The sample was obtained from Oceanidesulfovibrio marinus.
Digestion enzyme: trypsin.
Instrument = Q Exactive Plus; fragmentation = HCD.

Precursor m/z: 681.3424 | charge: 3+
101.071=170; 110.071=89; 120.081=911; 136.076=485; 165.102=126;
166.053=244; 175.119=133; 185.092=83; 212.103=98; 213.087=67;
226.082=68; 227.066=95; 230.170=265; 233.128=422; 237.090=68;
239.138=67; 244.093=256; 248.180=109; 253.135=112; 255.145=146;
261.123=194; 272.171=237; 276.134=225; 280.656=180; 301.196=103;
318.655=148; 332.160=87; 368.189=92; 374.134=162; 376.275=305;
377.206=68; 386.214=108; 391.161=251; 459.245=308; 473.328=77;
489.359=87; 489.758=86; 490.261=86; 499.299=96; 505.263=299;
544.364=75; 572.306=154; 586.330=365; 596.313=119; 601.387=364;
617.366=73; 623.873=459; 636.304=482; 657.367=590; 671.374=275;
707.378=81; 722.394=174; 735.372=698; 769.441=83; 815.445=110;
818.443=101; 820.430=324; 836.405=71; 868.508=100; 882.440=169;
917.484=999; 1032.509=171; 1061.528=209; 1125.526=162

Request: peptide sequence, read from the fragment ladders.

The precursor sits at m/z 681.3424 with charge 3+, so the neutral mass is 2041.005 Da.

Series: y; read from: C-terminus; start: water plus a proton (19.018):
y1 175.119: +156.101 = R
y2 272.171: +97.052 = P
y3 386.214: +114.043 = N
y4 499.299: +113.085 = L/I
y5 586.330: +87.031 = S
y6 657.367: +71.037 = A
y7 820.430: +163.063 = Y
y8 917.484: +97.054 = P
y9 1032.509: +115.025 = D
Final y -> MH+: 1009.50 = a gap (residues unknown)

In the b series, reading runs from the N-terminus and begins at a proton (1.007):
b1 377.206: +376.199 = M(+15.99) with the terminal +229.16
b2 505.263: +128.057 = Q
b3 636.304: +131.041 = M
b4 735.372: +99.068 = V
b5 882.440: +147.068 = F
b7 1125.526: +243.086 = a gap, perhaps D + Q, or E + N, or G + W

The complement of y 1032.509 lies 128.07 from b 882.440: Q

The assignment is [TMT6plex]-M[Oxidation]QMVFQDPYASLNPR, and calculation gives its mass as 2040.996 Da. The masses do not tell L from I, so that choice is not read from the ladders.

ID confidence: 99%
Annotation: y8 917.484 | immonium F 120.081 | b4 735.372 | y6 657.367 | immonium Y 136.076 | b3 636.304 | int. PY-CO 233.128 | y5 586.330 | y7 820.430 | y8²⁺ 459.245 | b2 505.263 | b4-CH4SO 671.374 | intact tag 230.170 | int. QD 244.093 | int. FQD 391.161 | y2 272.171 | int. FQ 276.134 | b7-CH4SO 1061.528 | int. PY 261.123 | y9 1032.509 | immonium Q 101.071 | b5 882.440 | b7 1125.526 | b3-CH4SO 572.306 | y2-NH3 255.145 | y1 175.119 | y3 386.214 | b5-CH4SO 818.443 | int. NP 212.103 | y4 499.299 | int. PYA 332.160 | int. DP-CO 185.092 | a4 707.378 | b1 377.206 | int. DP 213.087